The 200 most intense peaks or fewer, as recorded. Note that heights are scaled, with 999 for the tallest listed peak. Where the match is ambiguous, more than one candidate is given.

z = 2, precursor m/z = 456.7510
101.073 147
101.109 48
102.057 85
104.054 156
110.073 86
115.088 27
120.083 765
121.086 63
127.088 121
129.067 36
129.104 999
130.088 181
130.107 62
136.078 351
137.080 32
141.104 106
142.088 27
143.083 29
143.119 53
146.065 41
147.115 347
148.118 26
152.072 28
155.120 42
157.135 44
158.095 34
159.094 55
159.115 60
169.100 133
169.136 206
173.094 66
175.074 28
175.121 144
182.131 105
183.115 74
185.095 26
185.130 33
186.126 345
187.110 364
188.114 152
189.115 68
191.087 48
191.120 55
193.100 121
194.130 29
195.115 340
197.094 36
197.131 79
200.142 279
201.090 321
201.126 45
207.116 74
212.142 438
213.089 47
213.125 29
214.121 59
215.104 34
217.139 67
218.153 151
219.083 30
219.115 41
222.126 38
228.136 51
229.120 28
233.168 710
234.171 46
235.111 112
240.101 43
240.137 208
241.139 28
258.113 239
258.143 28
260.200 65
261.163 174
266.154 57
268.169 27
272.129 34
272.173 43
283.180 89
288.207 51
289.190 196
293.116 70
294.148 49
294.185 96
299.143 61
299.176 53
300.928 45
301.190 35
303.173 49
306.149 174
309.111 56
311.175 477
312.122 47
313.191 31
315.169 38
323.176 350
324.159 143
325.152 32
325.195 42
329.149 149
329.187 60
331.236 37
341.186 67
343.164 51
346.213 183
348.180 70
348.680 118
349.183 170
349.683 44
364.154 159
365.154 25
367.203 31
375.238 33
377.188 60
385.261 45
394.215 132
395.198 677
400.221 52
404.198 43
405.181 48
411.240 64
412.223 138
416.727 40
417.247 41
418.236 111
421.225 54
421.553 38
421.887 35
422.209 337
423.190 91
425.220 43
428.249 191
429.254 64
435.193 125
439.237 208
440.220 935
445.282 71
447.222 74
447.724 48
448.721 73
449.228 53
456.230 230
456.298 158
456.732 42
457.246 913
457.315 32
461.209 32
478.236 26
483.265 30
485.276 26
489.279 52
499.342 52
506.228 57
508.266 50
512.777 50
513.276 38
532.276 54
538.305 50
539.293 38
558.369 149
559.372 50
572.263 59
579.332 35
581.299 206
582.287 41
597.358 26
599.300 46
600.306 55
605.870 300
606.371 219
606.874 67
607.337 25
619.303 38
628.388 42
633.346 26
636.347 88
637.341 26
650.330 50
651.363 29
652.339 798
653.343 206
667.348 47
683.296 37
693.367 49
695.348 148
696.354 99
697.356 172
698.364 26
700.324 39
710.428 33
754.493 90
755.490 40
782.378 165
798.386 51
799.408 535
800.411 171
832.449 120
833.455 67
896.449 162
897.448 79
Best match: IFAYEAAK, confident, 99%
Intensity explained: 31%
Backbone bonds with an ion: 7 of 7
Peptide ends: one end was not made by the enzyme
Fragment assignments:
101.11	imm. K
102.06	imm. E
120.08	imm. F
121.09	imm. F M+1
129.10	y1-H2O
130.09	y1-NH3
130.11	y1-H2O M+1
136.08	imm. Y
137.08	imm. Y M+1
147.12	y1
148.12	y1 M+1
200.14	y2-H2O
201.13	y2-NH3
218.15	y2
233.17	a2
234.17	a2 M+1
261.16	b2
272.13	internal EAA
289.19	y3
364.15	internal AYE
365.15	internal AYE M+1
400.22	y4-H2O
418.24	y4
435.19	internal AYEA
581.30	y5
652.34	y6
653.34	y6 M+1
695.35	b6
696.35	b6 M+1
782.38	y7-NH3
799.41	y7
800.41	y7 M+1

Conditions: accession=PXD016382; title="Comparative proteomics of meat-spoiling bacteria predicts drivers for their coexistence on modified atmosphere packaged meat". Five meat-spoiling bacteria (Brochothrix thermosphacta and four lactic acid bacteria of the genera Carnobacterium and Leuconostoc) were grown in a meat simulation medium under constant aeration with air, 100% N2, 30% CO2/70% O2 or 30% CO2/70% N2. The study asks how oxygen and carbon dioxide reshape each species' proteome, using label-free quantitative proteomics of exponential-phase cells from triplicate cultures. The sample: material: bacterial cells; medium: meat simulation medium; time: exponential growth phase. Protease used: trypsin. Mass spectrometer: Q Exactive HF-X. Fragmentation method: HCD.